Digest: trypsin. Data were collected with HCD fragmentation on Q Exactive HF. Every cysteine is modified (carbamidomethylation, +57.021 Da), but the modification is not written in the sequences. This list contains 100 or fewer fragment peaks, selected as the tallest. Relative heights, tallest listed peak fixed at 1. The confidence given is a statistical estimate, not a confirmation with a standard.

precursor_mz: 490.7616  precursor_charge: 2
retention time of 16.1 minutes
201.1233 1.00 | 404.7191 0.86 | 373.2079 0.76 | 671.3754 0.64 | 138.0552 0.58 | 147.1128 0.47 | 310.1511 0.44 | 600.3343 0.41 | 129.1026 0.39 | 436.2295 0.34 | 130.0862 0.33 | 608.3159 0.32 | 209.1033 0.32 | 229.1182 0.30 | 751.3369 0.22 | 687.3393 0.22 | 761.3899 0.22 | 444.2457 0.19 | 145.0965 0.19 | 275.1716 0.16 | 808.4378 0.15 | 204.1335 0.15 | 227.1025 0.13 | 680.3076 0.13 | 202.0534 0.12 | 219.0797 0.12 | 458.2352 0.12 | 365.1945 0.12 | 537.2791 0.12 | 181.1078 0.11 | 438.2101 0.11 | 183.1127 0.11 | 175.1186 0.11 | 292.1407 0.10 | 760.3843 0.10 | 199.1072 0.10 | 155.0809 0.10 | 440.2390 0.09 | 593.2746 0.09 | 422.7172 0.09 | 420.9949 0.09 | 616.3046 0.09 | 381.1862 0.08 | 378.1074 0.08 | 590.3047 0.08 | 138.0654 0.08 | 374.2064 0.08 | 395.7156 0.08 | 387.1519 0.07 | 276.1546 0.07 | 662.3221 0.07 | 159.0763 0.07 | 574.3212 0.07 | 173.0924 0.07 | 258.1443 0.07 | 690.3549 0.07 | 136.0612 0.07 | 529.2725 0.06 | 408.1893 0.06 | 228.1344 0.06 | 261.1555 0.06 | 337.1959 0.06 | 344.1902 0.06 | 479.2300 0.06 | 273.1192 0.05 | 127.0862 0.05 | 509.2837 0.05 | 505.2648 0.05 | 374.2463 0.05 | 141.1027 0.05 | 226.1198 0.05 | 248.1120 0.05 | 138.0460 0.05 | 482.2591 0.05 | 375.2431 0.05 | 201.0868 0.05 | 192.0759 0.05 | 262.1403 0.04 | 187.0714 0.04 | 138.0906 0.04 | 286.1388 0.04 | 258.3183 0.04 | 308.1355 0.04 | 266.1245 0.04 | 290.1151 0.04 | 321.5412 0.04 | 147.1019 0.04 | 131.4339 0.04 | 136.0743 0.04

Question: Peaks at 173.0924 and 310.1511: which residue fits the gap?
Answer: The match is histidine (H): gap 137.0587, residue mass 137.0589.

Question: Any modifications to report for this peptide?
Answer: No modification to report.

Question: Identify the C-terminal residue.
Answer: Lysine, written K.

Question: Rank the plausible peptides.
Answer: TAHAGVAPEK, 99%

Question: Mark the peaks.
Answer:
| m/z | ion |
|---|---|
| 147.11 | y1 |
| 276.15 | y2 |
| 373.21 | y3 |
| 444.25 | y4 |
| 600.33 | y6 |
| 671.38 | y7 |
| 808.44 | y8 |
| 404.72 | y8^2 |
| 440.24 | y9^2 |
| 173.09 | b2 |
| 310.15 | b3 |
| 381.19 | b4 |
| 438.21 | b5 |
| 537.28 | b6 |
| 608.32 | b7 |
| 129.10 | y1-H2O |
| 130.09 | y1-NH3 |
| 258.14 | y2-H2O |
| 395.72 | y8-H2O^2 |
| 155.08 | b2-H2O |
| 292.14 | b3-H2O |
| 590.30 | b7-H2O |
| 145.10 | a2 |
| 509.28 | a6 |
| 181.11 | AH-CO internal |
| 199.11 | PE-CO internal |
| 209.10 | AH internal |
| 227.10 | PE internal |
| 228.13 | AGV internal |
| 266.12 | HAG internal |
| 365.19 | HAGV internal |